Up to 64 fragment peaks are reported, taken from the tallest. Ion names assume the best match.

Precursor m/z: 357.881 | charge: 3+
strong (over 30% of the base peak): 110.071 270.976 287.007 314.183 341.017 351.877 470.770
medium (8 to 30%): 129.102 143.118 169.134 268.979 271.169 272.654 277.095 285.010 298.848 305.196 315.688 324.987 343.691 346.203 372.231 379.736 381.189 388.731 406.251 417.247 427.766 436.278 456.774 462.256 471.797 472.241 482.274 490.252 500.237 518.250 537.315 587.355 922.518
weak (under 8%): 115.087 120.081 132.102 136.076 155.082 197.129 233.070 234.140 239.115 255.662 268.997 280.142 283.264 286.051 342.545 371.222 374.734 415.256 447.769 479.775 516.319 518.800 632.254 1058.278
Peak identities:
132.102	y1
417.247	y3
516.319	y4
587.355	y5
372.231	y6^2+
436.278	y7^2+
471.797	y8^2+
406.251	b7^2+
470.770	b8^2+
427.766	y7-NH3^2+
234.140	b4-H2O^2+
922.518	b8-H2O
462.256	b8-NH3^2+
351.877	precursor-H2O^3+
Match: EAKRAVREL 0.99
Theoretical neutral mass: 1070.6196 Da
Intensity explained: 26%
Cleavages seen: 8 of 8
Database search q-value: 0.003
Protein's organism: Homo sapiens
Neutral mass: 1070.621 Da

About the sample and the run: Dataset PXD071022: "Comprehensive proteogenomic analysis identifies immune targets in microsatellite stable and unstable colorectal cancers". The material is from Homo sapiens. Sample details: material: primary tumor tissue (colon); clinical group: colorectal signet ring cell carcinoma; extract: HLA class I peptides (W6/32 immunoprecipitation). Keep in mind that nobody digested this sample with a protease before measuring it. Mass spectrometer used: Orbitrap Ascend.